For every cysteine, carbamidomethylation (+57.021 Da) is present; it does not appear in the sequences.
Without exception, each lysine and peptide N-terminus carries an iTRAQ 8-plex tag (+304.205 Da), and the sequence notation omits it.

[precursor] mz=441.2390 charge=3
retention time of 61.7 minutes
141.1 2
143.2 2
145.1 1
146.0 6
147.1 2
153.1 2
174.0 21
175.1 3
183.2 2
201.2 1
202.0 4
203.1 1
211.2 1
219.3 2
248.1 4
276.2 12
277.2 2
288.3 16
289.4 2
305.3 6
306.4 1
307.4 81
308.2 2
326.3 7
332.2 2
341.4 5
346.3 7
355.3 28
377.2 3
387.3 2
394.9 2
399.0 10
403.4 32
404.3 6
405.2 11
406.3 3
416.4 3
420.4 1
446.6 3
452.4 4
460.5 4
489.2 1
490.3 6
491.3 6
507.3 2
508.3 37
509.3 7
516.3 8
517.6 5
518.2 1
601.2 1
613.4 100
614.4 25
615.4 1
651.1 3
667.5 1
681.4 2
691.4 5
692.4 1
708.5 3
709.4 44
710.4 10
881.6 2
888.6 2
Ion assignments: 288.3 [y2 +IR], 403.4 [y3 +D], 516.3 [y4 +L], 613.4 [y5 +P], 307.4 [y5++], 416.4 [y6++ +W(+31.99)], 888.6 [y7 +G], 709.4 [b3 +EGW(+31.99)], 355.3 [b3++], 460.5 [b5++ +PL], 691.4 [b3-H2O], 404.3 [y3 iso1], 614.4 [y5 iso1], 692.4 [b3-H2O iso1], 710.4 [b3 iso1]
Putative peptide: EGW(+31.99)PLDIR
Confidence in the match: 0.90
Lower-ranked matches: nothing close
Modifications: dioxidation on W3; Intensity explained: 63%; Cleavages seen: 6 of 7; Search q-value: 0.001; Measured neutral mass: 1320.695 Da

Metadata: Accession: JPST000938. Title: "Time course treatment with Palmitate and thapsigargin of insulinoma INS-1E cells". Taxonomy: Rattus rattus. Proteolysis: trypsin. The measurements used LTQ Orbitrap Velos as the mass spectrometer and CID for fragmentation. Expect fragment mass errors of up to 0.5 m/z.